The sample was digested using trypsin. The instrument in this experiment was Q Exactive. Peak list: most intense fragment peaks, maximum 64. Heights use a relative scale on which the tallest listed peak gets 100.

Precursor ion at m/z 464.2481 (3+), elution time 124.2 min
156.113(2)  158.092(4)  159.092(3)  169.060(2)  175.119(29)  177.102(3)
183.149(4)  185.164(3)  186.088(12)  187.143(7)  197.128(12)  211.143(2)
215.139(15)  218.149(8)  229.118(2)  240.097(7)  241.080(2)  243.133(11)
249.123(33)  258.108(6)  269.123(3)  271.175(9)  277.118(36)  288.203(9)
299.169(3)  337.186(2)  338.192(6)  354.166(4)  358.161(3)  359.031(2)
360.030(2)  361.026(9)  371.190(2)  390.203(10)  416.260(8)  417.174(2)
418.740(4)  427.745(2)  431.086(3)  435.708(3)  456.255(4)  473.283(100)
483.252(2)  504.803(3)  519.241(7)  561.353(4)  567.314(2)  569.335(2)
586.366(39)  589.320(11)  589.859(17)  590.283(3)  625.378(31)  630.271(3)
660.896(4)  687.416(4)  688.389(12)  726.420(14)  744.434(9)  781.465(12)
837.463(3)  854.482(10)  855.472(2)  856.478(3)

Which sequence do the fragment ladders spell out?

The 3+ precursor ion, m/z 464.2481, has neutral mass 1389.722 Da.

y ions read from the C-terminal end; the starting point is water plus a proton (19.018):
y1 175.119: +156.101 = R
y2 288.203: +113.084 = L/I
y3 416.260: +128.057 = Q
y4 473.283: +57.023 = G
y5 586.366: +113.083 = L/I
y6 687.416: +101.050 = T
y7 744.434: +57.018 = G
Beyond the last y ion, up to the whole peptide (MH+): 646.30 = a gap, left open

b ions in order from the N-terminus, measured from a proton (1.007):
b2 277.118: +276.111 = perhaps E + F (order unknown)
b3 390.203: +113.085 = L/I
b4 519.241: +129.038 = E

From b 519.241, y 744.434 and the neutral mass: 128.06 = Q

These singly charged ions give only part of the sequence: [276.111 Da]LEQGTLGQLR. Read L as L or I.

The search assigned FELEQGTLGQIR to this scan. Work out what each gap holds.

276.111: FE, 276.111 by calculation
Whole peptide: calculated 1389.725 Da, measured 1389.722.

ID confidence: 99%
Identified fragments:
175.119 → y1
288.203 → y2
416.260 → y3
473.283 → y4
586.366 → y5
687.416 → y6
744.434 → y7
277.118 → b2
390.203 → b3
519.241 → b4
158.092 → y1-17
271.175 → y2-17
456.255 → y4-17
569.335 → y5-17
726.420 → y7-18
854.482 → y8-18
855.472 → y8-17
427.745 → y8-18^2+
630.271 → b5-17
249.123 → a2
186.088 → int(QG)
187.143 → int(TL-28)
197.128 → int(TL-18)
215.139 → int(TL)
240.097 → int(EQ-18)
243.133 → int(EL)
258.108 → int(EQ)
299.169 → int(LGQ)
371.190 → int(LEQ)
856.478 → y8-17 isotope